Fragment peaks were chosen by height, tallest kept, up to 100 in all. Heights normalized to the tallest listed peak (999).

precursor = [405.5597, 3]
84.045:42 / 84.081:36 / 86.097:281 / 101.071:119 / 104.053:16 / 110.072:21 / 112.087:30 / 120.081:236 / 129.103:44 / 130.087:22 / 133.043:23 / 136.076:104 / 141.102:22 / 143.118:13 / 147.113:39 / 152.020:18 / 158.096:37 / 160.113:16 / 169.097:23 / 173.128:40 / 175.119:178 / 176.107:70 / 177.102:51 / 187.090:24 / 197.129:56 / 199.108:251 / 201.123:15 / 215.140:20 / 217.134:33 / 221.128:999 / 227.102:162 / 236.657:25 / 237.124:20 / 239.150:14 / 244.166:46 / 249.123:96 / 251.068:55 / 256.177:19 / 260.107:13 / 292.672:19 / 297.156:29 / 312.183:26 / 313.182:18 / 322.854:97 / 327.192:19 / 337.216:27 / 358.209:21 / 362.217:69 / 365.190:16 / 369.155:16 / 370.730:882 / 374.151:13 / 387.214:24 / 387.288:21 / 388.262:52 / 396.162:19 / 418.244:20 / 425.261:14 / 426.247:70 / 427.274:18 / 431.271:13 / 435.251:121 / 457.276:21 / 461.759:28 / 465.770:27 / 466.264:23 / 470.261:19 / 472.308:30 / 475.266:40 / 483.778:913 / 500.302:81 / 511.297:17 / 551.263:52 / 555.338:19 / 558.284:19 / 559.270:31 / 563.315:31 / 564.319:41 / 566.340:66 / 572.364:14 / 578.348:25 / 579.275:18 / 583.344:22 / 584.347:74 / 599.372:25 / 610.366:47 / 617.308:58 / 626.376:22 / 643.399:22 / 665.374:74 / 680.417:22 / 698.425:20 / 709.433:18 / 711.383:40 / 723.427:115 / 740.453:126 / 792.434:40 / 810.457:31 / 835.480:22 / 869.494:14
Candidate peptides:
- TFPEPAQLRR (almost certain, 99%)
Mods: none
Molecular formula: C54H87N17O15
Theoretical neutral mass: 1213.6568 Da
Explained intensity: 70%
Bond coverage: 6 of 9
Protein match: Zinc finger protein 579 (ZNF579, Q8NAF0)
Protein's organism: Homo sapiens
Ion assignments:
221.128,a2+
483.778,y8++
370.730,y6++
86.097,imm L/I
199.108,internal PE-CO
120.081,imm F
175.119,y1+
227.102,internal PE
740.453,y6+
435.251,y7++
101.071,imm Q
723.427,y6-NH3+
322.854,y8+++
249.123,b2+
426.247,y7-H2O++
362.217,y6-NH3++
566.340,internal PAQLR
84.045,imm E-H2O
475.266,y8-NH3++
112.087,imm R-NH3
297.156,internal PAQ
169.097,internal PA
626.376,y5-NH3+
141.102,internal PA-CO
643.399,y5+
555.338,y4-NH3+
427.274,y3-NH3+
572.364,y4+
869.494,y7+

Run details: The specimen is from Homo sapiens. Recorded for this sample: strain: U2OS; treatment: hydroxyurea; time: 24 h; extract: His10-SUMO-2 conjugate purification (denaturing). Peptides were generated by digestion with trypsin. The technique used to fragment the peptides was HCD.